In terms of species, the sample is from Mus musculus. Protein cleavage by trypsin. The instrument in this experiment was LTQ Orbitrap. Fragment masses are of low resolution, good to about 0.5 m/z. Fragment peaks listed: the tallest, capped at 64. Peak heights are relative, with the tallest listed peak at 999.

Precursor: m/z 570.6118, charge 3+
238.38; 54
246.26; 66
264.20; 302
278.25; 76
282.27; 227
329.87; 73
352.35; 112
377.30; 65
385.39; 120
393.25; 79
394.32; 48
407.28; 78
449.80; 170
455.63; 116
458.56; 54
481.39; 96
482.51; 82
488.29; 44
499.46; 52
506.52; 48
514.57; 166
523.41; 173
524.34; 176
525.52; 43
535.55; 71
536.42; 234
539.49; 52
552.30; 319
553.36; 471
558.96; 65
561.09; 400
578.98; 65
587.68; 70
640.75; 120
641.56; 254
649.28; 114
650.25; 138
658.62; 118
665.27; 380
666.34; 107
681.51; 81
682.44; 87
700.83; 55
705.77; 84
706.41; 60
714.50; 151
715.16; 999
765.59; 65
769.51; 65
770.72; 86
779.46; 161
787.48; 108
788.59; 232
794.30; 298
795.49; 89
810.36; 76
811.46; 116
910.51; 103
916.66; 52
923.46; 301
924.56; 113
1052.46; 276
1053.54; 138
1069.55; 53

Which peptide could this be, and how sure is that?
R[Label:13C(6)]DEEEEEEK[Label:13C(6)]LEEK[Label:13C(6)] [0.99]

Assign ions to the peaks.
mz,ion
264.20,y2-H2O
278.25,b2
282.27,y2
329.87,y5++
385.39,y6-H2O++
393.25,y3-H2O
407.28,b3
523.41,y8++
524.34,y4
525.52,y4 iso1
536.42,b4
578.98,y9-H2O++
641.56,b10-H2O++ or y5-NH3
650.25,b10++
658.62,y5
665.27,b5
666.34,b5 iso1
715.16,b11++
765.59,y12-H2O++
769.51,y6-H2O
779.46,b12++
787.48,y6
794.30,b6
795.49,b6 iso1
916.66,y7
923.46,b7
924.56,b7 iso1
1052.46,b8
1053.54,b8 iso1

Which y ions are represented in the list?
y2, y4, y5, y6, y7 and y8.

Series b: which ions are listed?
b2, b3, b4, b5, b6, b7, b8, b10, b11 and b12.

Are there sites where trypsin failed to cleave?
Zero.

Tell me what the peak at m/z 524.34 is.
m/z 524.34 corresponds to y4, i.e. the last 4 residues (LEEK), charge 1+.